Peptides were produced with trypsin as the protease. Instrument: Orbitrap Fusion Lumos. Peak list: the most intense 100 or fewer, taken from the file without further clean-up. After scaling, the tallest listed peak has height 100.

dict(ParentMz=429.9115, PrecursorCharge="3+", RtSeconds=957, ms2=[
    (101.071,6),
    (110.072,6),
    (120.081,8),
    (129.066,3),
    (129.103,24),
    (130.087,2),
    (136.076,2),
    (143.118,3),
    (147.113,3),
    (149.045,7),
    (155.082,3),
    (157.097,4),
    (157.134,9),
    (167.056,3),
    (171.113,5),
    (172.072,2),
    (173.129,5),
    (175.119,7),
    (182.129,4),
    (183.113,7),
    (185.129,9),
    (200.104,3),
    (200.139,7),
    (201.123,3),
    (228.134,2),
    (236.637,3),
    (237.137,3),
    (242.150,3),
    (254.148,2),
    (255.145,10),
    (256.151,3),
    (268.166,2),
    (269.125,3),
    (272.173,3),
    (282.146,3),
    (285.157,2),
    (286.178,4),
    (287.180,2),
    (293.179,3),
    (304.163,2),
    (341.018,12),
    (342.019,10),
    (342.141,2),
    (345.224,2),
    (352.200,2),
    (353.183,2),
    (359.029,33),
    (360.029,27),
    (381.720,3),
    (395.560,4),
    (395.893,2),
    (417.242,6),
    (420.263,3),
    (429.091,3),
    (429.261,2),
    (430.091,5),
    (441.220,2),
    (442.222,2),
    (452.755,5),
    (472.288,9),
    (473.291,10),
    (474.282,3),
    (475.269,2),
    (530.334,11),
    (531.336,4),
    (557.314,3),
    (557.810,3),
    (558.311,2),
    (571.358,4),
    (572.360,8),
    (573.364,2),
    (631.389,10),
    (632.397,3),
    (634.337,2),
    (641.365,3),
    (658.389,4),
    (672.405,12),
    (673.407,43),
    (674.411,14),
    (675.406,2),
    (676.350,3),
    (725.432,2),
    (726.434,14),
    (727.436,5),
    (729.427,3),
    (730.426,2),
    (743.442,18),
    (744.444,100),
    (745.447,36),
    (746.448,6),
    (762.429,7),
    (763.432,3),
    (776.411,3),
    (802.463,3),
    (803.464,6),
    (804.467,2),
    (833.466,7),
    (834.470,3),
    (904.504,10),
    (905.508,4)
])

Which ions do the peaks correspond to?
y1 = 147.113, y5 = 631.389, y6 = 762.429, y6^2 = 381.720, y7 = 833.466, y8 = 904.504, y8^2 = 452.755, b2 = 157.097, b3 = 285.157, y1-NH3 = 130.087, y3-NH3^2 = 200.139, y10-H2O^2 = 557.314, y10-NH3^2 = 557.810, a2 = 129.103, imm Q = 101.071, y10-NH3^2+i = 558.311, y5+i = 632.397, y6+i = 763.432, y7+i = 834.470, y8+i = 905.508

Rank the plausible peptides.
* GVQVAAMTNLRK	99%

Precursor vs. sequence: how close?
Calc. m/z 429.9116, error -0.2 ppm.